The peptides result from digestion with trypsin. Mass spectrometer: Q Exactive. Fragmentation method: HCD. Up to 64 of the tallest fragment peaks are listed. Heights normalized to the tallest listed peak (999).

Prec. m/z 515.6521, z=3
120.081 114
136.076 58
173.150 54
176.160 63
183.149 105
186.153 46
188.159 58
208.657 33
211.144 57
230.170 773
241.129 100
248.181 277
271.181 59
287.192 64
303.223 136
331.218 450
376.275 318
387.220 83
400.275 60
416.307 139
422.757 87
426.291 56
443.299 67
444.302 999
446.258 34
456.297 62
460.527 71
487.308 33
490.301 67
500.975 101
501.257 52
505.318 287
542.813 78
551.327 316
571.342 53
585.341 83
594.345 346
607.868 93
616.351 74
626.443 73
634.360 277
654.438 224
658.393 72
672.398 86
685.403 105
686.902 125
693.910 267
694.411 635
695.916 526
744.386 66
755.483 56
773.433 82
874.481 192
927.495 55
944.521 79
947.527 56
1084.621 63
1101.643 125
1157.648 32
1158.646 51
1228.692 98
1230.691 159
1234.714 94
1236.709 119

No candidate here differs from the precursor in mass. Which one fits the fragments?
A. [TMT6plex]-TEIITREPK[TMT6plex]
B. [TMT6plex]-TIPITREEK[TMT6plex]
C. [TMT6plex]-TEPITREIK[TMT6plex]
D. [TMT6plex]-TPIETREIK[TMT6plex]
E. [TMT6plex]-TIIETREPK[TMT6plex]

The peptide is [TMT6plex]-TIPITREEK[TMT6plex] (B).

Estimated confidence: 99%
Peak annotations: 183.15: IP-CO internal; 211.14: IP internal; 230.17: whole tag; 303.22: a1; 331.22: b1; 376.28: y1; 387.22: y4-NH3(2+); 416.31: a2; 426.29: b2-H2O; 444.30: b2; 446.26: y5(2+); 456.30: b6(2+); 487.31: y2-H2O; 505.32: y2; 542.81: y7-NH3(2+); 551.33: y7(2+); 585.34: b8(2+); 607.87: y8(2+); 616.35: y3-H2O; 626.44: a4; 634.36: y3; 654.44: b4; 755.48: b5; 773.43: y4-NH3; 874.48: y5-NH3; 1084.62: y7-NH3; 1101.64: y7